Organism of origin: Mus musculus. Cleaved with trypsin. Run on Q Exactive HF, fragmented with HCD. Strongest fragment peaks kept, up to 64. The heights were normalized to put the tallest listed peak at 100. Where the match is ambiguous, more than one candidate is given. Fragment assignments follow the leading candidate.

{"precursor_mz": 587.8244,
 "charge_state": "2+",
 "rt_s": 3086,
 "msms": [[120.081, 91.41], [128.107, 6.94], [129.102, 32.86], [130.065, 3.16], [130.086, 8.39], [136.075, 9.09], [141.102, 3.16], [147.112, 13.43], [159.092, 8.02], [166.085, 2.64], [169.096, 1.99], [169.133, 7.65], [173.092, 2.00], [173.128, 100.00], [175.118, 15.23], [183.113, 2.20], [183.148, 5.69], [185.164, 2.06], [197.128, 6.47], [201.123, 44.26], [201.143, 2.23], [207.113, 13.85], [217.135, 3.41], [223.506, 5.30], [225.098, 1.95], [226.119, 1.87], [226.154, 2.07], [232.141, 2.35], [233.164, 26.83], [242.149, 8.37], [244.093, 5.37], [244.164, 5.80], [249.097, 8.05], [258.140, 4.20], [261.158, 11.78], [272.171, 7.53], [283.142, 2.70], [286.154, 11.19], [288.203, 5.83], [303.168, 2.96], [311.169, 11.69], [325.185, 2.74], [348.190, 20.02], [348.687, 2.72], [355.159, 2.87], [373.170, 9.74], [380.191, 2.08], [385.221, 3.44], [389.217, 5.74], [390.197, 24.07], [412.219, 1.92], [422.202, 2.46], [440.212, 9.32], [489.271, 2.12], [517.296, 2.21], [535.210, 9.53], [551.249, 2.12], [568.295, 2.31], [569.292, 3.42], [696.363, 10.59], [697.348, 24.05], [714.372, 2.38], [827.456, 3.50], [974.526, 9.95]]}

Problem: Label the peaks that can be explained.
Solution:
m/z 120.081: immonium F
m/z 129.102: y1-H2O
m/z 130.086: y1-NH3
m/z 147.112: y1
m/z 169.133: internal PV-CO
m/z 173.128: a2
m/z 183.113: b2-H2O
m/z 197.128: internal PV
m/z 201.123: b2
m/z 226.119: internal QP
m/z 233.164: internal IF-CO
m/z 242.149: internal LQ
m/z 244.093: internal NE
m/z 258.140: y2-H2O
m/z 261.158: internal IF
m/z 311.169: internal PVN
m/z 325.185: internal QPV
m/z 348.190: b3
m/z 348.687: y6-H2O²⁺
m/z 373.170: y3-NH3
m/z 389.217: internal FLQ
m/z 390.197: y3
m/z 440.212: internal PVNE
m/z 569.292: y5-NH3
m/z 696.363: y6-H2O
m/z 697.348: y6-NH3
m/z 714.372: y6
m/z 827.456: y7
m/z 974.526: y8

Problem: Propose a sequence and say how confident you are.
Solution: SIFLQPVNEK (near certain, 99%)

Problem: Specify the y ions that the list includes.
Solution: y1, y3, y6, y7 and y8.